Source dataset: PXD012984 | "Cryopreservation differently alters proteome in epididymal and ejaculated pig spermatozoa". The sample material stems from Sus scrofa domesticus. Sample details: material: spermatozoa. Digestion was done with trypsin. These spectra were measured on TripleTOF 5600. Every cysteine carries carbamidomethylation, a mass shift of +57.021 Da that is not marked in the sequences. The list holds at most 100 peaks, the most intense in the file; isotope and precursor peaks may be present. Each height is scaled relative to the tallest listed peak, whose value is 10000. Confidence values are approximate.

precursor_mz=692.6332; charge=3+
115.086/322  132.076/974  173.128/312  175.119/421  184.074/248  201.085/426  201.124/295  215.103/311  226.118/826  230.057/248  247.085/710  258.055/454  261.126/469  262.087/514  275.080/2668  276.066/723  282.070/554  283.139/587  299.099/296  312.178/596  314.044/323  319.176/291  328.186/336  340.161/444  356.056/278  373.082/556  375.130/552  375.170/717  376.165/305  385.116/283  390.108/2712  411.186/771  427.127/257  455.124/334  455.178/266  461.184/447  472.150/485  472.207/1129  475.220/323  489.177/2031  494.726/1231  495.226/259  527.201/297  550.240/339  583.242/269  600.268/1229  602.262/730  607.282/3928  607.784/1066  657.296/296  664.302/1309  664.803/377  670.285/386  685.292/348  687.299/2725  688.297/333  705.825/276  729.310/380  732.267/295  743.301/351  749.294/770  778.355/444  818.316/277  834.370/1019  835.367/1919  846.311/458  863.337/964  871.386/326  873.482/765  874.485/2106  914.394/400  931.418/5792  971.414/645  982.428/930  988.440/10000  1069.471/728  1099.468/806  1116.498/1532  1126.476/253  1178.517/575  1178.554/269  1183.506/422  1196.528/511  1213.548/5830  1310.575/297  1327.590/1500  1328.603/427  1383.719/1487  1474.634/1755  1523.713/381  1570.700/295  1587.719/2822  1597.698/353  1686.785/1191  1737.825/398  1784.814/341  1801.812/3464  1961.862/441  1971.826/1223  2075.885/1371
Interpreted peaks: y1 175.119, internal DV 215.103, internal PQ 226.118, a2 247.085, b2-NH3 258.055, internal LM(ox) 261.126, internal M(ox)N 262.087, b2 275.080, internal CD 276.066, internal PQG 283.139, y2 312.178, internal DVL 328.186, internal NPQ 340.161, b3-NH3 373.082, internal LM(ox)N 375.170, b3 390.108, y3-NH3 455.178, a4 461.184, b4-NH3 472.150, y3 472.207, internal DVLM(ox) 475.220, b4 489.177, y8^2+ 494.726, y8^2+ isotope 495.226, y9-NH3^2+ 550.240, y4-NH3 583.242, y4 600.268, b5 602.262, y10^2+ 607.282, y10^2+ isotope 607.784, y11^2+ 664.302, y11^2+ isotope 664.803, y5 687.299, y5 isotope 688.297, y12-NH3^2+ 729.310, b6-NH3 732.267, b6 749.294, y6 834.370, b7-NH3 846.311, b7 863.337, y7-NH3 914.394, y7 931.418, y8-NH3 971.414, y8 988.440, y9-NH3 1099.468, y9 1116.498, y10-NH3 1196.528, y10 1213.548, y11-NH3 1310.575, y11 1327.590, y11 isotope 1328.603, y12 1474.634, y13-CH4SO 1523.713, y13-NH3 1570.700, y13 1587.719, y14 1686.785, y15 1801.812, y16 1961.862, prec 2075.885
Leading candidate: NCDVLM(ox)NPQGPFSQCHR
Confidence in the match: confident
Alternative assignments: none in contention
Formula: C84H130N28O28S3; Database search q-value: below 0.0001; Observed mass: 2074.878 Da; Residues the ladder does not order: none